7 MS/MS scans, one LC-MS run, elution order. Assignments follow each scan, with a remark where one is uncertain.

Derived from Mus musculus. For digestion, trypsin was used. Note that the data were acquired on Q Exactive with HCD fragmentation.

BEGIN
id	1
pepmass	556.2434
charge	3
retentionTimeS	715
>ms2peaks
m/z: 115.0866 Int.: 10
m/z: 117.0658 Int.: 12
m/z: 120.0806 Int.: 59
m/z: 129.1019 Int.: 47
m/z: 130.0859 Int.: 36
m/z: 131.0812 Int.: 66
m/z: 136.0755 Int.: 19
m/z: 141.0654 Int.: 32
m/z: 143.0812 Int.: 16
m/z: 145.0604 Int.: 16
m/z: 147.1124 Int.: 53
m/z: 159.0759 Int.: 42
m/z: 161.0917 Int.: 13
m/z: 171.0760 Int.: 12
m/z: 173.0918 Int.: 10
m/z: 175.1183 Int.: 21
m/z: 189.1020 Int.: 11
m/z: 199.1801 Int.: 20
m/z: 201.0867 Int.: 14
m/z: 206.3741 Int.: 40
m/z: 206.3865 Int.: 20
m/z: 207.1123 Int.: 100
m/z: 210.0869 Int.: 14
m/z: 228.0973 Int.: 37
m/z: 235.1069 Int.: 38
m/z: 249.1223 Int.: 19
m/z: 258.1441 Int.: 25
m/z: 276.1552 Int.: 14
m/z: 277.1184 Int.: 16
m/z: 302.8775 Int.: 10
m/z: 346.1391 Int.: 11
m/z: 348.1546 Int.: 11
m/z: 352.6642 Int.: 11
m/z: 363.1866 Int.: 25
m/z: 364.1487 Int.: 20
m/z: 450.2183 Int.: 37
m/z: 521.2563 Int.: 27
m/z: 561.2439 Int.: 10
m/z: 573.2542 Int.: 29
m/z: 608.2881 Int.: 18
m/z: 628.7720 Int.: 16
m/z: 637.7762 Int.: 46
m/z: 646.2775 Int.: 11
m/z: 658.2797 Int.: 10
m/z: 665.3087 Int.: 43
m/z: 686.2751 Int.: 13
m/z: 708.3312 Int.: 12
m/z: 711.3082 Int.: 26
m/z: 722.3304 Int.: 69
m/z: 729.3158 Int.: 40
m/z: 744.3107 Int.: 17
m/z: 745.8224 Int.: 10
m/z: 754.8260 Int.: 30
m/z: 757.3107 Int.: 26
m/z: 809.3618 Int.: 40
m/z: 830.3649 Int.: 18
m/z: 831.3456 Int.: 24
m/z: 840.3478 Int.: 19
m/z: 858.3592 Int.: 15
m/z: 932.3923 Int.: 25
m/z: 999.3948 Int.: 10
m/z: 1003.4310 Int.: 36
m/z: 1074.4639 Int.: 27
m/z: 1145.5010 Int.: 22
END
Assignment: no reliable match

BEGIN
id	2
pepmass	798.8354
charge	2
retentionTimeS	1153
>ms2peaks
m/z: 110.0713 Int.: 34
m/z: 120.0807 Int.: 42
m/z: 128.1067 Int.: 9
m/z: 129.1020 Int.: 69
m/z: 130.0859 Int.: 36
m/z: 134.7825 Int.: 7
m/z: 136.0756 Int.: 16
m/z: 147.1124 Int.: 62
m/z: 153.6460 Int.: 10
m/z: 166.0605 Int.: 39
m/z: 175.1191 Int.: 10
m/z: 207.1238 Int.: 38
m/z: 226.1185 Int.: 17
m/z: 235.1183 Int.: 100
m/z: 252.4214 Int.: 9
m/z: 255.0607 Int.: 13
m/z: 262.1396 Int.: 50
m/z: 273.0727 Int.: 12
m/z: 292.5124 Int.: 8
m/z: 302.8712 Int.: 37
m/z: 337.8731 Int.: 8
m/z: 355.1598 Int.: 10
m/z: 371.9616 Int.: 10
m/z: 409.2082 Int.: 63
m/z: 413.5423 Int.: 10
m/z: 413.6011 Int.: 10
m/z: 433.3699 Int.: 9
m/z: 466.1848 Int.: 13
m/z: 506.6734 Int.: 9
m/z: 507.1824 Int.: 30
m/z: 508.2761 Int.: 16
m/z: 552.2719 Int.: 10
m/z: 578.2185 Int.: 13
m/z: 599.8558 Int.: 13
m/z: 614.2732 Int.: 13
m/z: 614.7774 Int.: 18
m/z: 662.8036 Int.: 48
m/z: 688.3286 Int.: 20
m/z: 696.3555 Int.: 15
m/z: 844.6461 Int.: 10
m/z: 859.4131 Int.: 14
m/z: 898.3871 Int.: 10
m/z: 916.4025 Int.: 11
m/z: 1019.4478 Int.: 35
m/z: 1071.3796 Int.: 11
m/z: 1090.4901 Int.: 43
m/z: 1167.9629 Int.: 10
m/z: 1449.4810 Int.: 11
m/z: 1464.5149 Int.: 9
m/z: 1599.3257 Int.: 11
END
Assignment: (+42.01)-DDPHAC(+57.02)YSTVFDK (70%); none of these (30%)
Interpreted peaks: 110.0713 immonium H, 120.0807 immonium F, 129.1020 y1-H2O, 130.0859 y1-NH3, 136.0756 immonium Y, 147.1124 y1, 207.1238 internal PH-CO, 235.1183 internal PH, 255.0607 b2-H2O, 262.1396 y2, 273.0727 b2, 409.2082 y3, 466.1848 internal PHAC(+57.02), 507.1824 b4, 508.2761 y4, 578.2185 b5, 614.2732 y10 2+, 614.7774 y10 2+ 13C, 662.8036 y11 2+, 696.3555 y6, 859.4131 y7, 1019.4478 y8, 1071.3796 b9-H2O, 1090.4901 y9

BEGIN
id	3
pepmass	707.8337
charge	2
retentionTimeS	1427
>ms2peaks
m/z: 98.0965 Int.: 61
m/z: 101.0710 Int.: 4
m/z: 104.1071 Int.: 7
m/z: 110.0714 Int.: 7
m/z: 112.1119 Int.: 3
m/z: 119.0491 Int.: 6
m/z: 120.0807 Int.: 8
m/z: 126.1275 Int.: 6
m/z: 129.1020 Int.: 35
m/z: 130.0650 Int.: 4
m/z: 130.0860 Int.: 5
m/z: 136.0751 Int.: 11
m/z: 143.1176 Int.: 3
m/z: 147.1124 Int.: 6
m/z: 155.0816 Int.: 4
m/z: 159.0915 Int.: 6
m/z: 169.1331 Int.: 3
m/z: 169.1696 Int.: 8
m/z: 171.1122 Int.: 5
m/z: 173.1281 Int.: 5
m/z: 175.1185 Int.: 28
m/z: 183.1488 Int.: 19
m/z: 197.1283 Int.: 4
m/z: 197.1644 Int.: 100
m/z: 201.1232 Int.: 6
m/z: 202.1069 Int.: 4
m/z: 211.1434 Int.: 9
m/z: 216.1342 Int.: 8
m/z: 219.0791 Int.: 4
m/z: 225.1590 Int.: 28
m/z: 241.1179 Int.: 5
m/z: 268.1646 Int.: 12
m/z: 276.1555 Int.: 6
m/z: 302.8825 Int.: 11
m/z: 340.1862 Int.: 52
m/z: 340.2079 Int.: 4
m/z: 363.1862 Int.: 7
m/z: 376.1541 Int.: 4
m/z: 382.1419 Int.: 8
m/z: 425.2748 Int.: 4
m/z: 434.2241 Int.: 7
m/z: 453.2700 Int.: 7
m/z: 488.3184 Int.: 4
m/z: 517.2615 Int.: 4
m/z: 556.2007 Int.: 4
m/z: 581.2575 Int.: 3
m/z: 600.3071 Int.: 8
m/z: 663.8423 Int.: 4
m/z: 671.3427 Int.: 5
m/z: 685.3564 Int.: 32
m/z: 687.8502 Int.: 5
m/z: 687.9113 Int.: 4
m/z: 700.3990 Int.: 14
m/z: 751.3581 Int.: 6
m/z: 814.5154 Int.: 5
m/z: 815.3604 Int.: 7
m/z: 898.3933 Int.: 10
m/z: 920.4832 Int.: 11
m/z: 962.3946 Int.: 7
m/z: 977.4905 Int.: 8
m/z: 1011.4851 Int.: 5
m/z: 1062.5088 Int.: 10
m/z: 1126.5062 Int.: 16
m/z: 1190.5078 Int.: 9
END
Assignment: (+42.01)-VVDLMAYM(+15.99)ASKE (40%); none of these (60%)
Interpreted peaks: 136.0751 immonium Y, 276.1555 y2, 363.1862 y3, 434.2241 y4, 517.2615 y5-CH4SO, 581.2575 y5, 600.3071 b5, 671.3427 b6, 751.3581 y7-CH4SO, 815.3604 y7

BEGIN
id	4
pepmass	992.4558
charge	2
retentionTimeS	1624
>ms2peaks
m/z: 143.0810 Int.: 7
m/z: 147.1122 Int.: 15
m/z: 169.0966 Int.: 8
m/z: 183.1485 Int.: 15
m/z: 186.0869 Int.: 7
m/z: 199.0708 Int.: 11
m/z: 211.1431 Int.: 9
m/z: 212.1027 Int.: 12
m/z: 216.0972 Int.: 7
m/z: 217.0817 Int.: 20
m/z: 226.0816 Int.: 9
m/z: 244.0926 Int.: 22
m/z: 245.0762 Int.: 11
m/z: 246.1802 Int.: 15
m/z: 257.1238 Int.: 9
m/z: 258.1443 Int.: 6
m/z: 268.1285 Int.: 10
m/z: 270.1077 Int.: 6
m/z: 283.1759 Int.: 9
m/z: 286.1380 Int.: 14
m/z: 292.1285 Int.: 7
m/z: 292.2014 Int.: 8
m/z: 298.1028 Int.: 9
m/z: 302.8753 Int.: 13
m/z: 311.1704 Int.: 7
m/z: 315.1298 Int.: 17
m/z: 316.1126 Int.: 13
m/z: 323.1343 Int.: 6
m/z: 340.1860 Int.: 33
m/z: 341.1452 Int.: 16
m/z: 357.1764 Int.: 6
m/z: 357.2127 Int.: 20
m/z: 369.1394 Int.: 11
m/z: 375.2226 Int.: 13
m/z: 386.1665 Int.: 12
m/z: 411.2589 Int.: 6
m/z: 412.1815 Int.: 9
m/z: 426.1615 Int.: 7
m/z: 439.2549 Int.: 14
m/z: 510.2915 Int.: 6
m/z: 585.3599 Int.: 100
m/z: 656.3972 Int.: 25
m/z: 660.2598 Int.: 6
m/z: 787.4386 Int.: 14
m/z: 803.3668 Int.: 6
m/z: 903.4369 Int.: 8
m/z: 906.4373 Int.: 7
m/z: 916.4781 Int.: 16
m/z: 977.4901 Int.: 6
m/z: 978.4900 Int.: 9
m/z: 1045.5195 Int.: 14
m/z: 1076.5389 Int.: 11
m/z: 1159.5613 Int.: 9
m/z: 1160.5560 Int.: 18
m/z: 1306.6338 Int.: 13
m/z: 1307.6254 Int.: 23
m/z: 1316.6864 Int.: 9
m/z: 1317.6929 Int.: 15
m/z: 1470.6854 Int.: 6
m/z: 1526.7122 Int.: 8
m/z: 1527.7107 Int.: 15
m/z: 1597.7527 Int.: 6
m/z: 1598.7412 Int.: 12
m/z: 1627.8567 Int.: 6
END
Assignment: AANEAGYFN(+0.98)EEMAPIEVK (90%)
Mass error: +2.0 ppm | Share of listed intensity explained: 65% | Protein: 3-ketoacyl-CoA thiolase, mitochondrial (Acaa2, Q8BWT1) | Location: 192-209
Interpreted peaks: 143.0810 b2, 147.1122 y1, 169.0966 internal AP, 183.1485 internal PI-CO, 186.0869 internal AN, 211.1431 internal PI, 216.0972 internal NE-CO, 217.0817 internal N(+0.98)E-CO, 226.0816 internal NE-H2O, 244.0926 internal NE, 245.0762 internal N(+0.98)E, 246.1802 y2, 257.1238 b3, 292.1285 internal AGY, 315.1298 internal ANE, 340.1860 internal PIE, 357.2127 y3-H2O, 369.1394 b4-NH3, 375.2226 y3, 386.1665 b4, 439.2549 internal PIEV, 585.3599 y5, 656.3972 y6, 660.2598 b7-NH3, 787.4386 y7, 916.4781 y8, 1045.5195 y9, 1160.5560 y10, 1307.6254 y11, 1470.6854 y12, 1527.7107 y13, 1598.7412 y14

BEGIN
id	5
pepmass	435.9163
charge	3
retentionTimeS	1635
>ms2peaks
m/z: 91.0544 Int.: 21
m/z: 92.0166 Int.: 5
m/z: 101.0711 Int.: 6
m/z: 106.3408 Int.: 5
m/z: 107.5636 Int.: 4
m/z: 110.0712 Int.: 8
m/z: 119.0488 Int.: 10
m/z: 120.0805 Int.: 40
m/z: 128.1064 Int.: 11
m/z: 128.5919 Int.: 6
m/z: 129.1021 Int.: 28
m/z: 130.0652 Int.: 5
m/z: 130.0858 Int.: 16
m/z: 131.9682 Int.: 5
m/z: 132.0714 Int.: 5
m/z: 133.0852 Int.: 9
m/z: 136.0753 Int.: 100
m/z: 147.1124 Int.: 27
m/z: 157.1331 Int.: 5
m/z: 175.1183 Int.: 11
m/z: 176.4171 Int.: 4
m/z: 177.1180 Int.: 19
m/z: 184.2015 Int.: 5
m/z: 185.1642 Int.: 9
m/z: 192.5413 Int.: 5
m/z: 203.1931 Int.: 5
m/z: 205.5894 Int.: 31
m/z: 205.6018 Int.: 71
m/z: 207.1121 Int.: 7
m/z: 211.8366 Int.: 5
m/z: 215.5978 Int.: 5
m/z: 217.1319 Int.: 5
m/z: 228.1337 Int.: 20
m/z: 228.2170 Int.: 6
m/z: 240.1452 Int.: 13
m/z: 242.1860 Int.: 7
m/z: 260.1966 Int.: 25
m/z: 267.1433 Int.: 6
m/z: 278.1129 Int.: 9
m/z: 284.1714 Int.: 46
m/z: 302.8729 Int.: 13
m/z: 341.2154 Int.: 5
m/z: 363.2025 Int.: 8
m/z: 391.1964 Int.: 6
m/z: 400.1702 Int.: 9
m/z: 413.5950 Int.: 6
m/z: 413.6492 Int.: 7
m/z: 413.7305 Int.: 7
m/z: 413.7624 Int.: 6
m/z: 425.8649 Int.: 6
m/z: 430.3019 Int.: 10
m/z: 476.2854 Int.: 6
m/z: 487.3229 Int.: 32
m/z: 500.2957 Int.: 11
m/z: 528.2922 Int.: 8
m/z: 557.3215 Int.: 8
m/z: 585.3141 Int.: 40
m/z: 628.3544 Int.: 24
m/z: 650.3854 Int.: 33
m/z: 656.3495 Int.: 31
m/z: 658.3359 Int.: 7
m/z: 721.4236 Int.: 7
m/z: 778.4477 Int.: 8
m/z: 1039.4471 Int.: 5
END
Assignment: (+26.02)-RTPFGAYGGLLK (85%); none of these (15%)
Mass error: +2.3 ppm | Share of listed intensity explained: 59% | Protein: 3-ketoacyl-CoA thiolase, mitochondrial (Acaa2, Q8BWT1) | Location: 14-25
Interpreted peaks: 120.0805 immonium F, 129.1021 y1-H2O, 130.0858 y1-NH3, 136.0753 immonium Y, 147.1124 y1, 228.1337 internal GGL, 242.1860 y2-H2O, 260.1966 y2, 267.1433 b2-NH3, 278.1129 internal YGG, 284.1714 b2, 341.2154 internal GGLL, 391.1964 internal YGGL, 430.3019 y4, 487.3229 y5, 500.2957 a4, 528.2922 b4, 557.3215 a5, 585.3141 b5, 628.3544 a6, 650.3854 y6, 656.3495 b6, 721.4236 y7, 778.4477 y8

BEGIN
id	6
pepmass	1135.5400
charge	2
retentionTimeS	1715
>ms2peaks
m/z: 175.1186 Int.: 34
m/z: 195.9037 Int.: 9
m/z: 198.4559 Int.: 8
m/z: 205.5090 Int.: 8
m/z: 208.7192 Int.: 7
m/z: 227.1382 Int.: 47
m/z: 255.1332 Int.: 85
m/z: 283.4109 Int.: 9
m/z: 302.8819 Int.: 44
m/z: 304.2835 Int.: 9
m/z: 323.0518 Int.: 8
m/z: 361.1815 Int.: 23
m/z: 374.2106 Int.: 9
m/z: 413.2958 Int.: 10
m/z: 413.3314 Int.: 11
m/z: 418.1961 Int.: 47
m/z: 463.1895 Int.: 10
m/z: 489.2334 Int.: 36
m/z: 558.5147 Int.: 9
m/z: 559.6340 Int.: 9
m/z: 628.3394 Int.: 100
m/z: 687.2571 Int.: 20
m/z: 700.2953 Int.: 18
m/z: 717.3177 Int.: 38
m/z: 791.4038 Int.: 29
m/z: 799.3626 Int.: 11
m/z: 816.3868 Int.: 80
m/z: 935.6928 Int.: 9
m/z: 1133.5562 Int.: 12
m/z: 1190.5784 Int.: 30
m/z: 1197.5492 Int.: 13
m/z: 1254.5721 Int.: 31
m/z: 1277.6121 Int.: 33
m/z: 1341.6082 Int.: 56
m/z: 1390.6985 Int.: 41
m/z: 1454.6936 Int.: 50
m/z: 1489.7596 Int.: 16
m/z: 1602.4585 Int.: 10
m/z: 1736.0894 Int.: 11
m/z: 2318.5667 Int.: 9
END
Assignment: (+26.02)-DLYANNVLSGGTTM(+15.99)YPGIADR (85%); none of these (15%)
Mass error: -1.3 ppm | Share of listed intensity explained: 80%
Interpreted peaks: 175.1186 y1, 227.1382 a2, 255.1332 b2, 361.1815 y3, 418.1961 b3, 463.1895 internal YANN, 489.2334 b4, 628.3394 y6, 700.2953 b6-NH3, 717.3177 b6, 791.4038 y7, 799.3626 b7-NH3, 816.3868 b7, 1133.5562 y11-CH4SO, 1190.5784 y12-CH4SO, 1197.5492 y11, 1254.5721 y12, 1277.6121 y13-CH4SO, 1341.6082 y13, 1390.6985 y14-CH4SO, 1454.6936 y14, 1489.7596 y15-CH4SO

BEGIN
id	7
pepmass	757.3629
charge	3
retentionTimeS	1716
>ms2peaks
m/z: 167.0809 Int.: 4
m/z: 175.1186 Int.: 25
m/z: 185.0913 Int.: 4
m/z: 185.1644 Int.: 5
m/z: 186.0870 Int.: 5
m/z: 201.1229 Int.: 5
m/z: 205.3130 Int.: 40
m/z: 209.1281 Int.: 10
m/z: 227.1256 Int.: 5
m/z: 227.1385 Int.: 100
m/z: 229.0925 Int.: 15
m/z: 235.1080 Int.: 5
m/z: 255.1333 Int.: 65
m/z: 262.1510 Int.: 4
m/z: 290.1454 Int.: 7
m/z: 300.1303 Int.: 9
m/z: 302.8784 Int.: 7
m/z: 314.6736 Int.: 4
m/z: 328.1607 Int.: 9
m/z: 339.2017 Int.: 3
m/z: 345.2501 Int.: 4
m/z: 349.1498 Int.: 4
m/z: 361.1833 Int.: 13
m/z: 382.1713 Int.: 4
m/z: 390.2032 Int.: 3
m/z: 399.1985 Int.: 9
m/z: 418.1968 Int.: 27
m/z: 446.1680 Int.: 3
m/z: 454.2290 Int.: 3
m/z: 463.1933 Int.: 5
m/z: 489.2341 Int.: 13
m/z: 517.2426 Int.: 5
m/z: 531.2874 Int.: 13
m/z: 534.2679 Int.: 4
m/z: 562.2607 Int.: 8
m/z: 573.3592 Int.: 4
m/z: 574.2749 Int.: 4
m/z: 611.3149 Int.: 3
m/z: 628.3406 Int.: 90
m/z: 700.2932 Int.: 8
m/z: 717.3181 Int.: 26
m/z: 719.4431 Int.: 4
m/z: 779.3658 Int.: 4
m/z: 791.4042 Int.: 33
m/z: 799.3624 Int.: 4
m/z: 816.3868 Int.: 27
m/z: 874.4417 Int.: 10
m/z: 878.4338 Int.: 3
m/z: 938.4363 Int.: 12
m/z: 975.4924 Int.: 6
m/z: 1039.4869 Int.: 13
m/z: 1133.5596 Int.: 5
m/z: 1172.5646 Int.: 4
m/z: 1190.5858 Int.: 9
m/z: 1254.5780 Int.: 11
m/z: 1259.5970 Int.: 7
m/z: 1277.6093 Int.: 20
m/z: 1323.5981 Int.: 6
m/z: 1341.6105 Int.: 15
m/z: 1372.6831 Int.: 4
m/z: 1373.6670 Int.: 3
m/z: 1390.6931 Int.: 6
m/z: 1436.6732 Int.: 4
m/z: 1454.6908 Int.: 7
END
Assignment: (+26.02)-DLYANNVLSGGTTM(+15.99)YPGIADR (85%); none of these (15%)
Mass error: -0.7 ppm | Share of listed intensity explained: 83%
Interpreted peaks: 175.1186 y1, 186.0870 internal AN, 201.1229 internal LS, 227.1385 a2, 229.0925 internal NN, 235.1080 internal YA, 255.1333 b2, 290.1454 y2, 300.1303 internal ANN, 314.6736 y6 2+, 328.1607 internal NNV, 339.2017 internal PGIA, 349.1498 internal YAN, 361.1833 y3, 390.2032 a3, 399.1985 internal ANNV, 418.1968 b3, 454.2290 internal PGIAD, 463.1933 internal YANN, 489.2341 b4, 531.2874 y5, 562.2607 y10-NH3 2+, 611.3149 y6-NH3, 628.3406 y6, 700.2932 b6-NH3, 717.3181 b6, 791.4042 y7, 799.3624 b7-NH3, 816.3868 b7, 874.4417 y8-CH4SO, 938.4363 y8, 975.4924 y9-CH4SO, 1039.4869 y9, 1133.5596 y11-CH4SO, 1190.5858 y12-CH4SO, 1254.5780 y12, 1277.6093 y13-CH4SO, 1323.5981 y13-H2O, 1341.6105 y13, 1390.6931 y14-CH4SO, 1436.6732 y14-H2O, 1454.6908 y14